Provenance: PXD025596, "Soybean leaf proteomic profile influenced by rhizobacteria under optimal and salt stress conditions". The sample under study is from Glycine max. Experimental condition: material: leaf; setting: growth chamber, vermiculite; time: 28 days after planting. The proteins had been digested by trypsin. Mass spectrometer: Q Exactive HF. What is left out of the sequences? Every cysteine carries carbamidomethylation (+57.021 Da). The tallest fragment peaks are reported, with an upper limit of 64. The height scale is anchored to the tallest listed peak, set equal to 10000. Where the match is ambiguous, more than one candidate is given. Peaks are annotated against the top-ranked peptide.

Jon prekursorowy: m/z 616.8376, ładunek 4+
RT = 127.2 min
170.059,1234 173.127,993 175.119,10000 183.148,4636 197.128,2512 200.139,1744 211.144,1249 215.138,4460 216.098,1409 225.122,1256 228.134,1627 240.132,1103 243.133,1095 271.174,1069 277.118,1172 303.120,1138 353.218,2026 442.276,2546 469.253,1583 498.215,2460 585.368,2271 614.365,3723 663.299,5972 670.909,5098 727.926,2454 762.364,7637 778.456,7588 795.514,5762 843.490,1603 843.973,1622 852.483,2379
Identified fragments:
- 175.119: y1
- 183.148: internal PI-CO
- 200.139: internal NI-CO
- 211.144: internal PI
- 216.098: internal TN
- 228.134: internal NI
- 240.132: b2-H2O
- 271.174: y2-NH3
- 277.118: internal EF
- 498.215: b4-H2O
- 585.368: y5
- 614.365: y10^2+
- 663.299: b5
- 670.909: y11^2+
- 727.926: y12^2+
- 762.364: b6
- 778.456: y13^2+
- 795.514: y7
Interpretation: KEEEFVFTNIFERPIPSLLR - 0.90
Precursor error: +2.1 ppm
Share of listed intensity explained: 73%
Backbone bonds with an ion: 9 of 19
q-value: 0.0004
Protein: Puromycin-sensitive aminopeptidase (LOC100775476, A0A0R0K5H8)
Position in protein: 628-647
Taxon: Glycine max
Measured neutral mass: 2463.321 Da